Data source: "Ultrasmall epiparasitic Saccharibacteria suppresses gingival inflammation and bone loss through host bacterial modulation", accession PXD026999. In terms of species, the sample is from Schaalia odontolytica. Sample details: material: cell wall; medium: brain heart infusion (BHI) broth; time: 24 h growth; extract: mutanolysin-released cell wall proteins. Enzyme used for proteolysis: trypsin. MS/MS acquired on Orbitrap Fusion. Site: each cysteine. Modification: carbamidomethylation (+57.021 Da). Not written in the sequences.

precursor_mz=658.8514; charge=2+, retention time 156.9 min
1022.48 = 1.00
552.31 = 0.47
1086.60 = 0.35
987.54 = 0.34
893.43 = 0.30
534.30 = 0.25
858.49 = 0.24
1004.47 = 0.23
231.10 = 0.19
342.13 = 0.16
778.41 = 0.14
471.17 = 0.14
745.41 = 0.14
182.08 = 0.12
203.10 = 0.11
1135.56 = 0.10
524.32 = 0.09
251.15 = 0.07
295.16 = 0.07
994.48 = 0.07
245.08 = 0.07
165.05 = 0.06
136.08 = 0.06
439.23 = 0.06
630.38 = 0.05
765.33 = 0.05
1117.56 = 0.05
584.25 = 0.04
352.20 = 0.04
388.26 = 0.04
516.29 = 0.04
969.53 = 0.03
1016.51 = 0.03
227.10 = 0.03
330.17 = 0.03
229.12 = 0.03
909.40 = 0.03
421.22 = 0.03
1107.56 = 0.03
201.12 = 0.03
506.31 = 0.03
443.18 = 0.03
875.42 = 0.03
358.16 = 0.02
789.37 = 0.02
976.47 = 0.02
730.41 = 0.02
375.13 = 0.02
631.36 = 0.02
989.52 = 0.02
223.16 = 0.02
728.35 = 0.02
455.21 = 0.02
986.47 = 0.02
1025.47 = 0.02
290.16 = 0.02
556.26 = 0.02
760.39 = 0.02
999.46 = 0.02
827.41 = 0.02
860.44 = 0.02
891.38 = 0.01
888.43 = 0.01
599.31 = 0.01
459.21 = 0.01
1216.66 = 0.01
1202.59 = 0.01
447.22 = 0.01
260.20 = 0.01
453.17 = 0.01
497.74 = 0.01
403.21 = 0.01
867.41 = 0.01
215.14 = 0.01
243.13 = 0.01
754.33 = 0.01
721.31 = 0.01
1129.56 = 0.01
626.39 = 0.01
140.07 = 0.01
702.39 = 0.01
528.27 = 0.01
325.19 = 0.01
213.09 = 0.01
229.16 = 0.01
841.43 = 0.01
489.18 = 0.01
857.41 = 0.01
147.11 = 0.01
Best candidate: TEVELDLEGALK, probability 0.99
Mods: none
Molecular formula: C57H97N13O22
Calculated monoisotopic mass: 1315.6871 Da
Error: +0.9 ppm
Precursor neutral mass: 1315.688 Da
Cleavage: one end was not made by the enzyme
Peak assignments: {"147.11": "y1+", "203.10": "a2+", "213.09": "b2-H2O+", "231.10": "b2+", "260.20": "y2+", "330.17": "b3+", "358.16": "internal EVE", "388.26": "y4+", "459.21": "b4+", "630.38": "y6+", "745.41": "y7+", "858.49": "y8+", "969.53": "y9-H2O+", "986.47": "b9+", "987.54": "y9+", "1086.60": "y10+"}